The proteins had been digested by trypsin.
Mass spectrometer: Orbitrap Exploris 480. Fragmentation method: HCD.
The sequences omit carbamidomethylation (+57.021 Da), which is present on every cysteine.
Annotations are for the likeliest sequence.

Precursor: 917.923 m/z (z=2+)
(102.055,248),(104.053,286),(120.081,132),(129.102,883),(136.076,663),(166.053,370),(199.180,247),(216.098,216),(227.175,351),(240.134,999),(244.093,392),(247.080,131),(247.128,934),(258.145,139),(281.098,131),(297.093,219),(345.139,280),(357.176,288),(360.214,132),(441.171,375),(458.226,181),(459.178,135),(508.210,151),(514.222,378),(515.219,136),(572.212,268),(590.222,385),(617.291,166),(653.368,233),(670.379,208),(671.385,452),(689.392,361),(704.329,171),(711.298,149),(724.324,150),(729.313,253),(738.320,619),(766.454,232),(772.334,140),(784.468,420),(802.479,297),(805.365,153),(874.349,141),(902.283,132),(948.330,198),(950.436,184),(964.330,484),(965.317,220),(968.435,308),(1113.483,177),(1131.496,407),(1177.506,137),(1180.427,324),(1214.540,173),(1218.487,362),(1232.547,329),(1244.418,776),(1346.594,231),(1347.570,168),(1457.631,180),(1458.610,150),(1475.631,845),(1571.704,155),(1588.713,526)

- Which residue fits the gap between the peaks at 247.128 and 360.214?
  Observed difference: 113.086. Matching residue: leucine or isoleucine (L/I). Residue mass: 113.084.

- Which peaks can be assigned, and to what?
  [(247.128, "y2 +LD"), (360.214, "y3 +L"), (258.145, "b2 +EK"), (617.291, "b5 +PDF"), (704.329, "b6 +S"), (805.365, "b7 +T"), (968.435, "b8 +Y"), (1131.496, "b9 +Y"), (1232.547, "b10 +T"), (1346.594, "b11 +N"), (1475.631, "b12 +E"), (738.320, "b12^2+"), (1588.713, "b13 +L"), (240.134, "b2-18"), (1113.483, "b9-18"), (1214.540, "b10-18"), (1457.631, "b12-18"), (1458.610, "b12-17"), (729.313, "b12-18^2+"), (1571.704, "b13-17"), (102.055, "a1"), (199.180, "LL-28 internal"), (216.098, "TN internal"), (227.175, "LL internal"), (244.093, "NE internal"), (357.176, "NEL internal"), (458.226, "TNEL internal"), (711.298, "PDFSTY internal"), (120.081, "imm(F)"), (136.076, "imm(Y)")]

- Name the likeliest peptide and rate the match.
  * EKPDFSTYYTNELLD: 99%
Probably mixed in: ESAGGGMPGGMGGMGGMDMM[Oxidation] [z=2] - y1 166.053, y2 297.093, b4 345.139, b7 590.222, y9 902.283, y13 1244.418